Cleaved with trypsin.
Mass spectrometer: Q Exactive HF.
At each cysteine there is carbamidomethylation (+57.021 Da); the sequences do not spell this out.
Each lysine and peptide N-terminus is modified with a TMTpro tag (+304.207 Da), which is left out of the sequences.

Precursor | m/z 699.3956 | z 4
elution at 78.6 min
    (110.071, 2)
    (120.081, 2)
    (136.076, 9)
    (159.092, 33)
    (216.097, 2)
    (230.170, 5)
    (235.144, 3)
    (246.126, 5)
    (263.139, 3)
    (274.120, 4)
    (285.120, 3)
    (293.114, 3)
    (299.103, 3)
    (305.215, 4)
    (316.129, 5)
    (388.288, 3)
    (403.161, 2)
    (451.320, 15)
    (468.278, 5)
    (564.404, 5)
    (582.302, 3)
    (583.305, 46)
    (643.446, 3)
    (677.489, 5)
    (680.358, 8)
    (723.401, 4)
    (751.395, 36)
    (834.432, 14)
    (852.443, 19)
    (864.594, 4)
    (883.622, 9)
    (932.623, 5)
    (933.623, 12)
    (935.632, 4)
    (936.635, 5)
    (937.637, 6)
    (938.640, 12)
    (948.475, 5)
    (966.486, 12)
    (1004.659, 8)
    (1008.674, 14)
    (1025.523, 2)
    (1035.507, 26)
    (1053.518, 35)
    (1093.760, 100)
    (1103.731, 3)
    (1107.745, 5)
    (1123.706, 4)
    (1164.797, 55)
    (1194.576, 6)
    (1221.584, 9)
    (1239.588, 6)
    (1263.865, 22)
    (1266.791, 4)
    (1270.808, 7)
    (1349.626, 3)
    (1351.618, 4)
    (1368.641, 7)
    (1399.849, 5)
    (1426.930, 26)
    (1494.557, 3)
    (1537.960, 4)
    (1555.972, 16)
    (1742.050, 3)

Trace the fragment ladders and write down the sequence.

Neutral precursor mass: 2793.553 Da, from m/z 699.3956 at charge 4+.

y series from the C-terminal end, starting value H2O + H+ (19.018):
y1 451.320: +432.302 = K(+304.21)
y2 883.622: +432.302 = K(+304.21)
y4 1093.760: +210.138 = possibly L/I + P
y5 1164.797: +71.037 = A
y6 1263.865: +99.068 = V
y7 1426.930: +163.065 = Y
y8 1555.972: +129.042 = E
y9 1742.050: +186.078 = W
Intact peptide (MH+) less the final y ion: 1052.51 = an open gap

b series from the N-terminal end, starting value H+ (1.007):
b1 468.278: +467.271 = Y with the terminal +304.21
b2 583.305: +115.027 = D
b3 680.358: +97.053 = P
b4 751.395: +71.037 = A
b5 852.443: +101.048 = T
b6 966.486: +114.043 = N
b7 1053.518: +87.032 = S
b8 1239.588: +186.070 = W
b9 1368.641: +129.053 = E

These singly charged ions give only part of the sequence: YDPATNSWEYVA[210.138 Da]KK.

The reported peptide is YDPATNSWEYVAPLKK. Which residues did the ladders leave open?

PL weighs 210.137, for the gap of 210.138.
Peptide mass: 2793.552 Da (calculated).

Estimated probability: 0.99
Fragment assignments: 451.320 y_1; 883.622 y_2; 1093.760 y_4; 1164.797 y_5; 1263.865 y_6; 1426.930 y_7; 1555.972 y_8; 1742.050 y_9; 468.278 b_1; 583.305 b_2; 680.358 b_3; 751.395 b_4; 852.443 b_5; 966.486 b_6; 1053.518 b_7; 1239.588 b_8; 1368.641 b_9; 1537.960 y_8-H2O; 834.432 b_5-H2O; 948.475 b_6-H2O; 1035.507 b_7-H2O; 1221.584 b_8-H2O; 1351.618 b_9-NH3; 723.401 a_4; 1025.523 a_7; 216.097 int(TN); 235.144 int(YV-CO); 246.126 int(SW-CO); 263.139 int(YV); 274.120 int(SW); 293.114 int(EY); 316.129 int(WE); 403.161 int(SWE); 643.446 int(PLK); 136.076 imm. Y; 159.092 imm. W; 305.215 intact tag